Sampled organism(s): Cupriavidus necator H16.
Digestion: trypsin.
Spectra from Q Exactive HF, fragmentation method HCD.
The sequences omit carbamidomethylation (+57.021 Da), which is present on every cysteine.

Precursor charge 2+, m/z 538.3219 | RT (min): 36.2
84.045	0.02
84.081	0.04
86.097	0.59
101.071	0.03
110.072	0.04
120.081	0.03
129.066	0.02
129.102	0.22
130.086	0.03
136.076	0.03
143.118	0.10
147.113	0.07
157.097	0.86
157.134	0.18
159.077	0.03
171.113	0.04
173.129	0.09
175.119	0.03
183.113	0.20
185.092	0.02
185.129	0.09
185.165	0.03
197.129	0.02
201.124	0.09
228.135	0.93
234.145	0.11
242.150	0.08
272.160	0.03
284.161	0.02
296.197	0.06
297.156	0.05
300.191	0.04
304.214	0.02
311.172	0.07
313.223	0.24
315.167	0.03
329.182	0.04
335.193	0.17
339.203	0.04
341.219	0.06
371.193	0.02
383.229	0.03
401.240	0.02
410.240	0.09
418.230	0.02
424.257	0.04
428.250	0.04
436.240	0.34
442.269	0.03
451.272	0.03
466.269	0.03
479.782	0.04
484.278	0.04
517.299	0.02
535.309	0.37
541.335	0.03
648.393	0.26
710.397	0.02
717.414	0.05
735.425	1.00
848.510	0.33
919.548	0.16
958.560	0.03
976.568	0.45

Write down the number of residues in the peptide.
The peptide has 11 residues.

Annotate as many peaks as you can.
- y1 +K, 147.113
- y2 +S, 234.145
- y3 +T, 335.193
- y4 +T, 436.240
- y5 +V, 535.309
- y6 +I, 648.393
- y7 +S, 735.425
- y8 +L, 848.510
- y9 +A, 919.548
- y10 +G, 976.568
- b2 +VG, 157.097
- b3 +A, 228.135
- b4 +L, 341.219
- b5 +S, 428.250
- b6 +I, 541.335
- y1-17, 130.086
- y4-18, 418.230
- y5-18, 517.299
- y7-18, 717.414
- y9-18^2, 451.272
- y10-18, 958.560
- y10-18^2, 479.782
- b5-18, 410.240
- a2, 129.102
- a4, 313.223
- int. GA-28, 101.071
- int. GA, 129.066
- int. AL-28, 157.134
- int. LS-28, 173.129
- int. LS-18, 183.113
- int. AL, 185.129
- int. LS, 201.124
- int. GAL, 242.150
- int. ALS, 272.160
- int. SIV, 300.191
- int. GALS, 329.182
- int. SIVT, 401.240
- imm. K-17, 84.081
- imm. L/I, 86.097

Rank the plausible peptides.
VGALSIVTTSK
Probability correct: 0.99

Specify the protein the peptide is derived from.
Aminotransferase (tyrB1, Q0KCH9), residues 257 to 267.

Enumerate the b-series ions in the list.
b2, b3, b4, b5 and b6.

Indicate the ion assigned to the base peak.
Ion y7 is the peak at m/z 735.425: the last 7 residues (SIVTTSK), charge 1+.